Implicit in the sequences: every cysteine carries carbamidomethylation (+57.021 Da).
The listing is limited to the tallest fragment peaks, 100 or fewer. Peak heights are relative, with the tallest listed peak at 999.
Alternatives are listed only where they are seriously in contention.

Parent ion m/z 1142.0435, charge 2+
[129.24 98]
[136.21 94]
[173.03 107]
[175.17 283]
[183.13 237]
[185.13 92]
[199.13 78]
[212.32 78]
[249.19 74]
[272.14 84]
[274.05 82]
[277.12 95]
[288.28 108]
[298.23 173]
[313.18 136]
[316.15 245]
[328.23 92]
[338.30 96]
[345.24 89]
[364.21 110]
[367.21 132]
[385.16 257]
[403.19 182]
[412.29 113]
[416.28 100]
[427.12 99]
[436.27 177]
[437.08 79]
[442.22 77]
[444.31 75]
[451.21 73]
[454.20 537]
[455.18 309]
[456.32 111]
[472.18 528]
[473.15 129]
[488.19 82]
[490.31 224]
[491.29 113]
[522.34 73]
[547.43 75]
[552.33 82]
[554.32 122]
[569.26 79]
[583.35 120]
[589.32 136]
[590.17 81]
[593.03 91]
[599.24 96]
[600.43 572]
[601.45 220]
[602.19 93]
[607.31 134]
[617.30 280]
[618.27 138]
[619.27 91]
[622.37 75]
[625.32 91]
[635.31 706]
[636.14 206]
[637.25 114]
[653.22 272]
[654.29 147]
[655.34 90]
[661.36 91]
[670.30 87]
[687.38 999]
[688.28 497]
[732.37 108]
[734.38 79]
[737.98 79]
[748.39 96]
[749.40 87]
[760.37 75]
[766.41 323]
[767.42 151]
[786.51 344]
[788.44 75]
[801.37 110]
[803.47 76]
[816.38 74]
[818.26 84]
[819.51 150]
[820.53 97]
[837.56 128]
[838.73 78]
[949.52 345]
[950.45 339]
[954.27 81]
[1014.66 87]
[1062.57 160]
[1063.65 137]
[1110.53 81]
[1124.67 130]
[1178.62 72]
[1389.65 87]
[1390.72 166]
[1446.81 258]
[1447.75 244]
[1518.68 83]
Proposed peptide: [+42.0106]-SADSSYLAGPDDIYVSPSQIR (good)
Modified residues: acetylation on the N-terminus
Theoretical neutral mass: 2282.0703 Da
Precursor mass error: +1.0 ppm
Explained intensity: 54%
Observed mass: 2282.072 Da
Order not shown by the fragments: S1-D3, P10-D11, P17-S18
Ion assignments: y6 at 687.38, b6-H2O at 635.31, y5 at 600.43, b5-H2O at 472.18, y6 isotope at 688.28, y8 at 949.52, y7 at 786.51, b7 at 766.41, y1 at 175.17, b6 at 653.22, y13 at 1446.81, b4-H2O at 385.16, b3 at 316.15, y13 isotope at 1447.75, b2-H2O at 183.13, b5 at 490.31, y5 isotope at 601.45, b6-H2O isotope at 636.14, b4 at 403.19, b3-H2O at 298.23, y9 at 1062.57, b7 isotope at 767.42, b6 isotope at 654.29, y9 isotope at 1063.65, y10^2+ at 589.32, b5-H2O isotope at 473.15, y5-NH3 at 583.35, y2 at 288.28, y3 at 416.28, b7-H2O at 748.39, imm. Y at 136.21, a6 at 625.32, y12 at 1389.65

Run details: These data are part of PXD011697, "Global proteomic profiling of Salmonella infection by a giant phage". This sample is of Salmonella phage SPN3US origin. Recorded for this sample: material: cells; medium: M9CA medium with glucose. Protein cleavage by trypsin. Which instrument? Orbitrap Fusion Lumos. The fragment scans are low resolution (about ±0.5 m/z).